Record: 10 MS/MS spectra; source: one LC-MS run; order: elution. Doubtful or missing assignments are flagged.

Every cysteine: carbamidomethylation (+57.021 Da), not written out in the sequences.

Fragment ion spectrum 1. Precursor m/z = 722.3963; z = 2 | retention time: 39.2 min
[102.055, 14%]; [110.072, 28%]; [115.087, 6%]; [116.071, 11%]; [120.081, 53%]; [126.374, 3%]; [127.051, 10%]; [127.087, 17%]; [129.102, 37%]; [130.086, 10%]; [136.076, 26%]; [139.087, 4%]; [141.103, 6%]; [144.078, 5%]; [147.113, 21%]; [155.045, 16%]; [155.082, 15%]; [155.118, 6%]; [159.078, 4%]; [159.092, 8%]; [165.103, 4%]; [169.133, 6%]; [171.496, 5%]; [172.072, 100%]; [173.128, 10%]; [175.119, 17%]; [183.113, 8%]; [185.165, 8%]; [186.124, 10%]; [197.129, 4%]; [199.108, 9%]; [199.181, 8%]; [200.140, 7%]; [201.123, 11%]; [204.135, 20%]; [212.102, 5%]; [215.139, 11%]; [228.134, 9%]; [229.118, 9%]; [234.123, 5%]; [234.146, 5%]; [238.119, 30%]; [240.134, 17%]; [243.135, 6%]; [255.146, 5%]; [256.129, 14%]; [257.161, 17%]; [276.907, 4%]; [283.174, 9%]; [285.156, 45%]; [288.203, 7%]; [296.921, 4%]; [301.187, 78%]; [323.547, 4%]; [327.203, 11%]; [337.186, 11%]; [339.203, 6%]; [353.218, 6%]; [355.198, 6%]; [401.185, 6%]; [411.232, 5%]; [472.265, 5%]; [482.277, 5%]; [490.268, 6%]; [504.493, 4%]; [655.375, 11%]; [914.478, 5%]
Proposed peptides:
- GNLIVEYPGTVPGK [0.80]
- anything else [0.20]
Ions assigned: {"b2+": 172.072, "y3+": 301.187, "b3+": 285.156, "y1-H2O+": 129.102, "int(PGT-H2O)": 238.119, "Y immonium": 136.076, "y1+": 147.113, "y2+": 204.135, "a3+": 257.161, "b2-NH3+": 155.045, "int(PGT)": 256.129, "E immonium": 102.055, "y7+": 655.375, "y2-H2O+": 186.124, "y1-NH3+": 130.086, "y3-H2O+": 283.174, "int(PGTV)": 355.198, "a2+": 144.078}

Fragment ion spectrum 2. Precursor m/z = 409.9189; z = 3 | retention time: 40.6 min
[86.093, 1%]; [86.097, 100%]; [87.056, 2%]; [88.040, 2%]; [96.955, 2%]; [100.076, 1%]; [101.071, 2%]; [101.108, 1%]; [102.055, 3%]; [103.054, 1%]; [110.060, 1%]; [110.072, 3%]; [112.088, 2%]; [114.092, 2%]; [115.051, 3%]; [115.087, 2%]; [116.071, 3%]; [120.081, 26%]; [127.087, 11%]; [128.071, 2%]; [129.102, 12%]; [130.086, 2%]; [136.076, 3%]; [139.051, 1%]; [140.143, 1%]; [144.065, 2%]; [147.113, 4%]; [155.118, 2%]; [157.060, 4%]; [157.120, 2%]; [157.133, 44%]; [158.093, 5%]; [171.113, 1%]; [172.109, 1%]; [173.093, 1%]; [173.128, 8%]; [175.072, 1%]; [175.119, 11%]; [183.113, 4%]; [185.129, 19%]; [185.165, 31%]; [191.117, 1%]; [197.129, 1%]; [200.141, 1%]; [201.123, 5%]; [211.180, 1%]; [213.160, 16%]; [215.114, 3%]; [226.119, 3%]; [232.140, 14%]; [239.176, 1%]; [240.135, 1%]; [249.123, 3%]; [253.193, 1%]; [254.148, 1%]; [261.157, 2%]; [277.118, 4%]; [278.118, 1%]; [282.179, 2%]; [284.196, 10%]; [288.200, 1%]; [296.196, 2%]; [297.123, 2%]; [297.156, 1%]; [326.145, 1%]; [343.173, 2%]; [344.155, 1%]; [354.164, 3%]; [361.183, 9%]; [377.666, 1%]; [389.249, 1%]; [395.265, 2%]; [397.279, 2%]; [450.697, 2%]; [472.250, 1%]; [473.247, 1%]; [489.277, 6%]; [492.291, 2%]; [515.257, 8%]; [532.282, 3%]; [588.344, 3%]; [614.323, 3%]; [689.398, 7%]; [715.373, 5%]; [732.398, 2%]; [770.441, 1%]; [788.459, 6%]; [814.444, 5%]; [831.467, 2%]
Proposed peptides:
- AIVIVTVK[Carbamyl]EGR [0.85]
- anything else [0.15]
Formula: C54H98N16O16
Stretches of unproven order: A1-I2, T6-V7
Ions assigned: {"L/I immonium": 86.097, "a2+": 157.133, "int(IV-CO)": 185.165, "b2+": 185.129, "int(IV)": 213.160, "y2+": 232.140, "y1+": 175.119, "b3+": 284.196, "y3+": 361.183, "int(VT-CO)": 173.128, "y4-NH3+": 515.257, "y1-NH3+": 158.093, "int(VT)": 201.123, "y6-NH3+": 715.373, "y7-NH3+": 814.444, "int(VT-H2O)": 183.113, "E immonium": 102.055, "y5-NH3+": 614.323, "y2-NH3+": 215.114, "y4+": 532.282, "y3-H2O+": 343.173, "b4+": 397.279, "R-NH3 immonium": 112.088, "y7+": 831.467, "y6+": 732.398, "y3-NH3+": 344.155}

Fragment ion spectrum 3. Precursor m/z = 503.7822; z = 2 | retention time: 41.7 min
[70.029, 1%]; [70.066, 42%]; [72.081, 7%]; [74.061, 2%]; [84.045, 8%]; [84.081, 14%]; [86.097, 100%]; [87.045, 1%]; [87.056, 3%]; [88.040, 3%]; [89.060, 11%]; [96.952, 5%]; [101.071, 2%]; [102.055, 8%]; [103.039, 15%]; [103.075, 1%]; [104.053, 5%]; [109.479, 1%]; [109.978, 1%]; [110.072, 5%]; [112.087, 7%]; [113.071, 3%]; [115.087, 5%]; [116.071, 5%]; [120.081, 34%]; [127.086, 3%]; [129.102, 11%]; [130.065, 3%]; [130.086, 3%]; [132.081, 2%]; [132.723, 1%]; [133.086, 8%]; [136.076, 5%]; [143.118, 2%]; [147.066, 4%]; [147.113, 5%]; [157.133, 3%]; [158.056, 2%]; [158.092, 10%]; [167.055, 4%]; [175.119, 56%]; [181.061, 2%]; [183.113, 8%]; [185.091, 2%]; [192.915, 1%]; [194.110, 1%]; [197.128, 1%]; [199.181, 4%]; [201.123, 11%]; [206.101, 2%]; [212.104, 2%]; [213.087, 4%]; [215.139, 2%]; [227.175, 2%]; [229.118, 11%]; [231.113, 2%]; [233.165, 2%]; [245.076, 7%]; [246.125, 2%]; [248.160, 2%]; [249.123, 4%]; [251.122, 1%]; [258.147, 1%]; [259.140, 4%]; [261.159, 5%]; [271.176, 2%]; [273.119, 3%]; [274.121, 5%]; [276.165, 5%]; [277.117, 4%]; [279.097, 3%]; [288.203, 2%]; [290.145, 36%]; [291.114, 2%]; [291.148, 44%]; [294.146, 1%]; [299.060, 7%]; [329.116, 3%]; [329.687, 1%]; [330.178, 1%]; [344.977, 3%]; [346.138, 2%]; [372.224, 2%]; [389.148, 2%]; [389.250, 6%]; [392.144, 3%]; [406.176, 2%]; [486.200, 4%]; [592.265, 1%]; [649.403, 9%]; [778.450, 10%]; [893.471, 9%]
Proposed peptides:
- LDEFLLTR [0.98]
Formula: C46H75N11O14
Stretches of unproven order: F4-L5
Ions assigned: {"L/I immonium": 86.097, "y1+": 175.119, "F immonium": 120.081, "b2+": 229.118, "a2+": 201.123, "y6+": 778.450, "y1-NH3+": 158.092, "y5+": 649.403, "y7+": 893.471, "E immonium": 102.055, "E-H2O immonium": 84.045, "int(DE)": 245.076, "R-NH3 immonium": 112.087, "y3+": 389.250, "y2+": 276.165, "int(FL)": 261.159, "int(LL-CO)": 199.181, "int(EF)": 277.117, "int(EF-CO)": 249.123, "y2-NH3+": 259.140, "int(DEF)": 392.144, "D immonium": 88.040, "T immonium": 74.061, "y3-NH3+": 372.224, "int(LL)": 227.175, "int(LT)": 215.139, "int(FL-CO)": 233.165, "int(LT-H2O)": 197.128}

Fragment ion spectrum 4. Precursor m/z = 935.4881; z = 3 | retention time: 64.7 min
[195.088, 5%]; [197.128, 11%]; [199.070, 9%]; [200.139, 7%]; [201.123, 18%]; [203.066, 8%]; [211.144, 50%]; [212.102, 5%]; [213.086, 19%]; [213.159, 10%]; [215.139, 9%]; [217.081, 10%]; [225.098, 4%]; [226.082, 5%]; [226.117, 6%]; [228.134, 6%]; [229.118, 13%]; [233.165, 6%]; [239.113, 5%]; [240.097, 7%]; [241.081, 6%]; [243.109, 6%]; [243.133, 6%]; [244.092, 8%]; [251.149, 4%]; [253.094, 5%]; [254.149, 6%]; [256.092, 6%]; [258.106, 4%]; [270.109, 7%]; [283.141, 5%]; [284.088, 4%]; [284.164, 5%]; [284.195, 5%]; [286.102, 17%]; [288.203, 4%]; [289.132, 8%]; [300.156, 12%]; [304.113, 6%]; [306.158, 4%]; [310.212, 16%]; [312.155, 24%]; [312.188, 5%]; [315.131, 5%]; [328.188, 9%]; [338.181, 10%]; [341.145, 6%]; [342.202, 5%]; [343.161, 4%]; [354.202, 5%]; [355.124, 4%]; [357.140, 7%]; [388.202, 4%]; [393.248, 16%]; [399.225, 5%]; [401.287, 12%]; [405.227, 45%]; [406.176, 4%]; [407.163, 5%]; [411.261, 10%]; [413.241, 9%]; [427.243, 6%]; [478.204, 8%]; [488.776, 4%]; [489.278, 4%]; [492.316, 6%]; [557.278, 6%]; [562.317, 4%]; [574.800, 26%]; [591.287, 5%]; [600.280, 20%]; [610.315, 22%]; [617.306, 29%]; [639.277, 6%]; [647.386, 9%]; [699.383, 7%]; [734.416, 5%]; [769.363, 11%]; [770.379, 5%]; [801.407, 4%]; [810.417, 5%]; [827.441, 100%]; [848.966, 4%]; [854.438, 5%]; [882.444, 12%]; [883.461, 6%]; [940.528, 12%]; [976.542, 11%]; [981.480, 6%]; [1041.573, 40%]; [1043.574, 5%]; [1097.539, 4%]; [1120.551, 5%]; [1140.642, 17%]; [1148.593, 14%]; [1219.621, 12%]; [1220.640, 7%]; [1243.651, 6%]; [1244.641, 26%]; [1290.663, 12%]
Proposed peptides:
- PLVTVHSLEGDAATDSAVTLPIPDVMR [0.99]
Formula: C122H202N32O41S
Stretches of unproven order: P1-L2, V5-H6, L8-E9, G10-D11, T14-A17, P21-I22, P23-D24, M26-R27
Ions assigned: {"y7+": 827.441, "b2+": 211.144, "y3+": 405.227, "y9+": 1041.573, "y5+": 617.306, "b11++": 574.800, "int(PDV)": 312.155, "b12++": 610.315, "y5-NH3+": 600.280, "int(PD)": 213.086, "int(VT)": 201.123, "y10+": 1140.642, "int(TDS-H2O)": 286.102, "b3+": 310.212, "b4-H2O+": 393.248, "b11+": 1148.593, "b13+": 1290.663, "y8+": 940.528, "b12+": 1219.621, "int(LEG)": 300.156, "b18++": 882.444, "int(TL-H2O)": 197.128, "b9+": 976.542, "int(LV)": 213.159, "b4+": 411.261, "int(TD)": 217.081, "int(TVH)": 338.181, "b6+": 647.386, "int(TL)": 215.139, "int(TD-H2O)": 199.070, "int(DS)": 203.066, "int(GDA)": 244.092, "y2-NH3+": 289.132, "int(TDS)": 304.113, "b5-H2O+": 492.316, "int(LE)": 243.133, "int(GDAA)": 315.131, "b7+": 734.416, "y7-NH3+": 810.417, "int(TLP)": 312.188, "y2+": 306.158, "int(DAA)": 258.106, "b9++ isotope": 489.278, "int(HS)": 225.098, "b9++": 488.776, "y3-NH3+": 388.202}

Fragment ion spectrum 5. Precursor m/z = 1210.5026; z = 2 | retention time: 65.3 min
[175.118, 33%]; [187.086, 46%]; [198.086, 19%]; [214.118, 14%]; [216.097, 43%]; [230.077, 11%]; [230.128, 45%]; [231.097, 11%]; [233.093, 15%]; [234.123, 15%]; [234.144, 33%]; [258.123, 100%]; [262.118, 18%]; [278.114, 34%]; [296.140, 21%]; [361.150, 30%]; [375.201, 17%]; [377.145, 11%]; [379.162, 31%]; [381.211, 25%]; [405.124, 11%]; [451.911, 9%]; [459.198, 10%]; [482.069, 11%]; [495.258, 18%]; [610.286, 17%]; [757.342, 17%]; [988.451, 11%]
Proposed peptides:
- AWYNTMVSDSDYTEFDNFSK [0.90]
Formula: C108H146N24O38S
Stretches of unproven order: A1-W2, Y3-E14, S19-K20
Ions assigned: {"b2+": 258.123, "a2+": 230.128, "y2+": 234.144, "int(YNT)": 379.162, "int(YNT-H2O)": 361.150, "y3+": 381.211, "y4+": 495.258, "y6+": 757.342, "y5+": 610.286, "int(SDSD)": 405.124, "int(FDN)": 377.145}

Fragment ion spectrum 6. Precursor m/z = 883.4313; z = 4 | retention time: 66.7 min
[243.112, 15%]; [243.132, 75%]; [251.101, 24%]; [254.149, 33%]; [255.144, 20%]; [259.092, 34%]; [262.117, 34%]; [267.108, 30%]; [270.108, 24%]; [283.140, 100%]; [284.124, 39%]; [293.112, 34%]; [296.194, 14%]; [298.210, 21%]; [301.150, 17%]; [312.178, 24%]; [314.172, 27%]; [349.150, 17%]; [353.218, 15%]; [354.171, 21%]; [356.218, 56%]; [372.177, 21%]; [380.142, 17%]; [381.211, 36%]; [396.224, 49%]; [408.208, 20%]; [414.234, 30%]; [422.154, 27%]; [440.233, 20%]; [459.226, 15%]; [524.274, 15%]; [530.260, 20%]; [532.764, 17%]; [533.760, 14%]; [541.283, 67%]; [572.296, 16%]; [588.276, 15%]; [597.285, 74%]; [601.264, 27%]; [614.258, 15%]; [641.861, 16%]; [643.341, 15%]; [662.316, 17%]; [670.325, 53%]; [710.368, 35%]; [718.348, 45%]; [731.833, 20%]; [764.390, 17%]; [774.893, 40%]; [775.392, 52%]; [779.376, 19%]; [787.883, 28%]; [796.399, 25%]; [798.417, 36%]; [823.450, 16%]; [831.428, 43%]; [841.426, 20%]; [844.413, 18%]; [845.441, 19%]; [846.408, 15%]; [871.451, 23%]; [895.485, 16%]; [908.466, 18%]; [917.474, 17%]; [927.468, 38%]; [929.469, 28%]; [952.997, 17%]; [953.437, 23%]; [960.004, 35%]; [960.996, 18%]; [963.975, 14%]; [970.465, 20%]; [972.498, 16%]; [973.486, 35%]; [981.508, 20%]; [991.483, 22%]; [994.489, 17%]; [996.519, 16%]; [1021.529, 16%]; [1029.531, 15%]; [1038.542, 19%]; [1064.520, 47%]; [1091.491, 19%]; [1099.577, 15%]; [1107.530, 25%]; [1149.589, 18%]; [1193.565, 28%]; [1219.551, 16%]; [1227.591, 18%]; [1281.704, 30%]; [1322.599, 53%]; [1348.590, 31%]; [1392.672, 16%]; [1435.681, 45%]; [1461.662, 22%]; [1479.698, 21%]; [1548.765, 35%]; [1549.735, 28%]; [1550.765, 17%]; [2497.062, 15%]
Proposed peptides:
- N[Deamidated]ILEAAFNTDYEEIEKVLLEEHEKETQHR as its M+2 isotope [0.45]
- NILEAAFN[Deamidated]TDYEEIEKVLLEEHEKETQHR as its M+2 isotope [0.35]
- NILEAAFNTDYEEIEKVLLEEHEKETQHR as its M+3 isotope [0.05]
Ions assigned (top candidate): {"y9++": 597.285, "y4+": 541.283, "int(ILE)": 356.218, "y10+": 1322.599, "y5+": 670.325, "y12++ isotope": 775.392, "y8+": 1064.520, "y11+": 1435.681, "y11++": 718.348, "y12++": 774.893, "y7+": 927.468, "y6+": 798.417, "y12+": 1548.765, "y9+": 1193.565, "int(LEA)": 314.172, "int(YEE)": 422.154, "y2+": 312.178, "int(EEI)": 372.177, "y3+": 440.233, "y15++": 952.997, "y8++": 532.764, "int(TDY)": 380.142, "y9-H2O++": 588.276, "b5-H2O+": 524.274}

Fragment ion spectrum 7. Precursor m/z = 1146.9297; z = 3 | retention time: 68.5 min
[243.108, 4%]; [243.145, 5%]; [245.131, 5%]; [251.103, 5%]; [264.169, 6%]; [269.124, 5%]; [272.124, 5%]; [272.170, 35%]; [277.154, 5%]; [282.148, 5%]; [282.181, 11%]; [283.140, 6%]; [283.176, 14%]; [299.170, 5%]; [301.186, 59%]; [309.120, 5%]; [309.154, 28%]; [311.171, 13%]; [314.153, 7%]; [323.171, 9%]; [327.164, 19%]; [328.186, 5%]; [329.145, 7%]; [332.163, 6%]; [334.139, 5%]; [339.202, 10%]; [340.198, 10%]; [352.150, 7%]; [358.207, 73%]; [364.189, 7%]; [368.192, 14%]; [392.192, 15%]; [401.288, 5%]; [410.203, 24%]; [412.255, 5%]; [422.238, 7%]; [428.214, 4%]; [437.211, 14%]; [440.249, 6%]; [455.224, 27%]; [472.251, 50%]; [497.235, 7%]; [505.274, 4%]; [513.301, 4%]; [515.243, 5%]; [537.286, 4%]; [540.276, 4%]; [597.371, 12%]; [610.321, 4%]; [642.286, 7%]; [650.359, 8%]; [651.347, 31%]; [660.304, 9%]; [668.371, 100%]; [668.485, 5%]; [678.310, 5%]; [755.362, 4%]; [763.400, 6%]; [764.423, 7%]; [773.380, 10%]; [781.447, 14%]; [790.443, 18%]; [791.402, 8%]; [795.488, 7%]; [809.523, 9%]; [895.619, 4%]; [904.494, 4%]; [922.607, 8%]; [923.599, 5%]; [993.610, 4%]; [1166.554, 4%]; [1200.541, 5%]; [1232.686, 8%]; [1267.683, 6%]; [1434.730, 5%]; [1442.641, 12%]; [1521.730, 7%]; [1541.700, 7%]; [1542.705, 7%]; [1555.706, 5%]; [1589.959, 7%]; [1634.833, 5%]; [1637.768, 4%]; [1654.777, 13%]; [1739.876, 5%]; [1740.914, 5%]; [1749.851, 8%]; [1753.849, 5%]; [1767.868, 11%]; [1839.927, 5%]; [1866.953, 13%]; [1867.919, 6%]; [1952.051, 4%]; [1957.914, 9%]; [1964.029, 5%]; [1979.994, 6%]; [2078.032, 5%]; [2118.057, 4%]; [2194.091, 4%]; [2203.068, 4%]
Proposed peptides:
- LPAGTTSYLVNQDDEEDLRLVDLVIPVNGPGK as its M+1 isotope [0.55]
- LPAGTTSYLVN[Deamidated]QDDEEDLRLVDLVIPVNGPGK [0.20]
- LPAGTTSYLVNQ[Deamidated]DDEEDLRLVDLVIPVNGPGK [0.10]
- anything else [0.15]
Ions assigned (top candidate): {"y7+": 668.371, "y4+": 358.207, "y3+": 301.186, "y5+": 472.251, "y7-NH3+": 651.347, "y5-NH3+": 455.224, "int(PAGT)": 327.164, "y3-H2O+": 283.176, "int(PVNG)": 368.192, "int(PVN)": 311.171, "b3+": 282.181, "b8-H2O+": 773.380, "y4-H2O+": 340.198, "b4+": 339.202, "b5-H2O+": 422.238, "y15++": 795.488, "int(SYL)": 364.189, "y15+": 1589.959, "int(TSY)": 352.150, "y8-NH3+": 764.423, "b3-H2O+": 264.169, "b5+": 440.249, "int(PAGTTS)": 515.243, "int(TSY-H2O)": 334.139, "int(YL)": 277.154, "int(SY)": 251.103, "int(NGP)": 269.124, "int(LVD)": 328.186, "a5+": 412.255, "y10+": 993.610, "int(NQ)": 243.108, "int(PAGTT)": 428.214, "b7-H2O+": 610.321}

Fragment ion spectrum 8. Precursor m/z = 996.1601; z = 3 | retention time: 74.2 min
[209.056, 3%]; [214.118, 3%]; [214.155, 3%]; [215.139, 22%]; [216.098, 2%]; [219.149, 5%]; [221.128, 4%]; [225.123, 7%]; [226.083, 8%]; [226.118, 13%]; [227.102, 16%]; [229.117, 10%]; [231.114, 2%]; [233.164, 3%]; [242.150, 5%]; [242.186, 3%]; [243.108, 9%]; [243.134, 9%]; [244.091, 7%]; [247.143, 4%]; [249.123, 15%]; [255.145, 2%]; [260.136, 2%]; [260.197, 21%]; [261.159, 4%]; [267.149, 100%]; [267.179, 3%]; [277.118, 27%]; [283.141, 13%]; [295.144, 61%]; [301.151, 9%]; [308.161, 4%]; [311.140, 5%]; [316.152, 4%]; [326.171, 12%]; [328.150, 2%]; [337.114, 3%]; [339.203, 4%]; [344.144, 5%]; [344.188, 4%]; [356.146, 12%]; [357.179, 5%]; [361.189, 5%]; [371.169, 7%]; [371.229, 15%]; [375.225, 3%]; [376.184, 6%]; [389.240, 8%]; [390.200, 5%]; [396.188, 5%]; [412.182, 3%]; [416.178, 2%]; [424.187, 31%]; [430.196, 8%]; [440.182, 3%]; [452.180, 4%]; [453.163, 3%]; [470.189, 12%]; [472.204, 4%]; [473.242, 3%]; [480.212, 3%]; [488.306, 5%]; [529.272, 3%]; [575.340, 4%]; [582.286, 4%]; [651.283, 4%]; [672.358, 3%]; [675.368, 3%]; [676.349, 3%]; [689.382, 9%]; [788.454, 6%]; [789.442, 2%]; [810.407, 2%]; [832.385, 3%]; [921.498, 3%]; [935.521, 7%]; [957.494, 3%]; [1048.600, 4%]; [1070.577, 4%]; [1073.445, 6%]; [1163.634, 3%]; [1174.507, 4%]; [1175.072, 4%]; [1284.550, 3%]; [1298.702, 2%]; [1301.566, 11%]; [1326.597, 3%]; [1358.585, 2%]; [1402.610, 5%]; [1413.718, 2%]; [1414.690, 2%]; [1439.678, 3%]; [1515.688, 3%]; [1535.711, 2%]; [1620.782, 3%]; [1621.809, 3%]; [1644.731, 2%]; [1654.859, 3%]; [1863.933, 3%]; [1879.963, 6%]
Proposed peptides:
- FFEITPEENPQLQDLDIFVNSVEIK and a sodium ion in place of a proton (+21.982 Da), position not fixed by the fragments [0.90]
Ions assigned: {"a2+": 267.149, "b2+": 295.144, "b3+": 424.187, "int(FE)": 277.118, "int(IT)": 215.139, "y2+": 260.197, "int(PE)": 227.102, "y3-H2O+": 371.229, "int(FE-CO)": 249.123, "int(PQ)": 226.118, "int(VNS-H2O)": 283.141, "int(PEE)": 356.146, "int(PEEN)": 470.189, "int(LD)": 229.117, "int(EI)": 243.134, "y6+": 689.382, "int(VNS)": 301.151, "y3+": 389.240, "int(EN-H2O)": 226.083, "int(NSVE)": 430.196, "int(EI-H2O)": 225.123, "y8+": 935.521, "int(EN)": 244.091, "y16+": 1879.963, "y7+": 788.454, "int(DIF)": 376.184, "int(QL)": 242.150, "int(FVN)": 361.189, "a3+": 396.188, "y4+": 488.306, "int(FEI)": 390.200, "int(FV-CO)": 219.149, "int(SVE)": 316.152, "int(IF)": 261.159, "int(PQL)": 339.203, "y9+": 1048.600, "y5+": 575.340, "y20++": 1175.072, "int(FV)": 247.143, "int(VN)": 214.118, "y14+": 1654.859, "y2-H2O+": 242.186, "int(IF-CO)": 233.164, "y10+": 1163.634, "y6-NH3+": 672.358, "int(QL-CO)": 214.155, "y12+": 1413.718, "int(TPE)": 328.150, "int(EN-CO)": 216.098}

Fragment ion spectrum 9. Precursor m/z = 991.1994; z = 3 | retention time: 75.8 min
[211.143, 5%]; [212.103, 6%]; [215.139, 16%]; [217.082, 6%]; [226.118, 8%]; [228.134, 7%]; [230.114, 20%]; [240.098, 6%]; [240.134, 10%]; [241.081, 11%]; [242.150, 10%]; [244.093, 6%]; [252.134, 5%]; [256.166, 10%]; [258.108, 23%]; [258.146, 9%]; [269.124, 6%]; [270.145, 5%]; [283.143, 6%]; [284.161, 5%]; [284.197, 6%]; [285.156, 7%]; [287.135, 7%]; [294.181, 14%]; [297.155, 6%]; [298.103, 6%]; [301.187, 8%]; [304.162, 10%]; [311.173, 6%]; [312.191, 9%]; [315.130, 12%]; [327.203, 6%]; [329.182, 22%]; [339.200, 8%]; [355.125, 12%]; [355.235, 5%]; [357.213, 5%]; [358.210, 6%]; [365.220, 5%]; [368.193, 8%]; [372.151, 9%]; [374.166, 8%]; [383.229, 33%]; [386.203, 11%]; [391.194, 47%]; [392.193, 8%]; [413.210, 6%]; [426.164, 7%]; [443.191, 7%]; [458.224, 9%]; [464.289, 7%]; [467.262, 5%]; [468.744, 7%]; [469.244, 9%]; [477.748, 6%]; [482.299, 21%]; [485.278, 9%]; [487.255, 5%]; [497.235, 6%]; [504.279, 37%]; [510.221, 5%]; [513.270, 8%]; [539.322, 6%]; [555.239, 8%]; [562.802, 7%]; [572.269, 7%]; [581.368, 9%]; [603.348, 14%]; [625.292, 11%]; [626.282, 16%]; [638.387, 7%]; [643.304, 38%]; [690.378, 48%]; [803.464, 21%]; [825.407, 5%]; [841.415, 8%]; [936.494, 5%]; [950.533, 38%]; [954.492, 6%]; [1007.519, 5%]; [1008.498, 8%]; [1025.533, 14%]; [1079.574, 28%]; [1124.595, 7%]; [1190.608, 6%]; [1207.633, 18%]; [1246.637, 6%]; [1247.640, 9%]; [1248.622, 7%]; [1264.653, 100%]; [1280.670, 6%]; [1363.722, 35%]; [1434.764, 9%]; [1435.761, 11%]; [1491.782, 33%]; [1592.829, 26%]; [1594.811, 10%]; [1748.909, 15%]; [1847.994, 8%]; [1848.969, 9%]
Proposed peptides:
- SLQENAPTLAVVGVTGAVGQEFLSVLSER [0.99]
Formula: C130H215N35O44
Stretches of unproven order: S1-Q3, P7-L9, G13-V14, E28-R29
Ions assigned: {"y11+": 1264.653, "y6+": 690.378, "y3+": 391.194, "b6+": 643.304, "y8+": 950.533, "y4+": 504.279, "y12+": 1363.722, "int(APTL)": 383.229, "y14+": 1491.782, "y9+": 1079.574, "y15+": 1592.829, "int(QE)": 258.108, "b3+": 329.182, "y7+": 803.464, "int(PTLAV)": 482.299, "int(TGA)": 230.114, "y10+": 1207.633, "int(TL)": 215.139, "b6-NH3+": 626.282, "y17+": 1748.909, "int(PTL-H2O)": 294.181, "b10+": 1025.533, "y5+": 603.348, "int(ENA)": 315.130, "y13+ isotope": 1435.761, "b6-H2O+": 625.292, "y2+": 304.162, "int(VVG)": 256.166, "int(GVT-H2O)": 240.134, "int(LQ)": 242.150, "y11-NH3+": 1247.640, "int(QEN)": 372.151, "int(PTL)": 312.191, "b4+": 458.224, "int(PTLAVV)": 581.368, "int(GVT)": 258.146, "y13+": 1434.764, "y18+": 1847.994, "y3-NH3+": 374.166, "b5-NH3+": 555.239, "b10-NH3+": 1008.498, "a3+": 301.187, "b11+": 1124.595, "int(GAV)": 228.134, "int(VGQ)": 285.156, "y2-NH3+": 287.135, "b5+": 572.269, "int(QENA)": 443.191, "int(LAV)": 284.197, "y11-H2O+": 1246.637, "int(AVVG)": 327.203, "b3-H2O+": 311.173, "int(NAP)": 283.143, "int(TGA-H2O)": 212.103, "y10-NH3+": 1190.608, "int(QE-H2O)": 240.098, "int(EN)": 244.093, "b9+": 954.492, "int(SE)": 217.082, "b10-H2O+": 1007.519, "int(APT-H2O)": 252.134, "int(APT)": 270.145, "int(VGVT)": 357.213, "y4-NH3+": 487.255, "int(VVGV)": 355.235}

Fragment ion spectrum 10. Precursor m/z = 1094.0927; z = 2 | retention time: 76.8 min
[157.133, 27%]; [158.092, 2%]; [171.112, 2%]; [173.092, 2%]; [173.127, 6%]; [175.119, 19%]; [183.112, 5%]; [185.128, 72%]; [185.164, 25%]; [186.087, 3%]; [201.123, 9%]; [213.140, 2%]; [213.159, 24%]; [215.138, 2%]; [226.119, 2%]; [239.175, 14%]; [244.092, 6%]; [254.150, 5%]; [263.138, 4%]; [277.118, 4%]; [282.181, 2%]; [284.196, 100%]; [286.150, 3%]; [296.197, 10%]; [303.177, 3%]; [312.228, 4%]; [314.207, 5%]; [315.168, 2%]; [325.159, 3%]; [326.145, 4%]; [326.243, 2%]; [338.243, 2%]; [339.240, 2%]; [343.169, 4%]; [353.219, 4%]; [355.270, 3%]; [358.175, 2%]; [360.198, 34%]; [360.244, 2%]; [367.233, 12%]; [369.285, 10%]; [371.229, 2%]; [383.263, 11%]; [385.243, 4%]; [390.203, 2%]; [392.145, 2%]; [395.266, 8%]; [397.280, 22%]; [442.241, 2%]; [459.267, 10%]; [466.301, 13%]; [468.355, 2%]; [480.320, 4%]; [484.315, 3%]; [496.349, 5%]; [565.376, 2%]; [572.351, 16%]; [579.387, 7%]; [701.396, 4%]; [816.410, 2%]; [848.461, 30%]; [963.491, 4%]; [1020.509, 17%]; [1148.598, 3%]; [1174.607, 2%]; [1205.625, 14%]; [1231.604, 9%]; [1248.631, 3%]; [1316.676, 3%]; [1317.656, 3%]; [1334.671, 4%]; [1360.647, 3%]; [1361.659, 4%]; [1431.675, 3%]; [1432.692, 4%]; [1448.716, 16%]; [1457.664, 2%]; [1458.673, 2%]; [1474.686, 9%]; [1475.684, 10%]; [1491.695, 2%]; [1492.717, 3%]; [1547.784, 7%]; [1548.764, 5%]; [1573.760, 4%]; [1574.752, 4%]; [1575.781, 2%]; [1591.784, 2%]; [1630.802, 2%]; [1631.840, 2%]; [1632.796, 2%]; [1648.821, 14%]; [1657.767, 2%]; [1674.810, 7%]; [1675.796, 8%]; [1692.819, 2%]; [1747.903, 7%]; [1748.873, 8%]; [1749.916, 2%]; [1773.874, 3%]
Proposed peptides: no peptide assigned

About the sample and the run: Digestion protease: trypsin. The spectra were recorded with HCD fragmentation.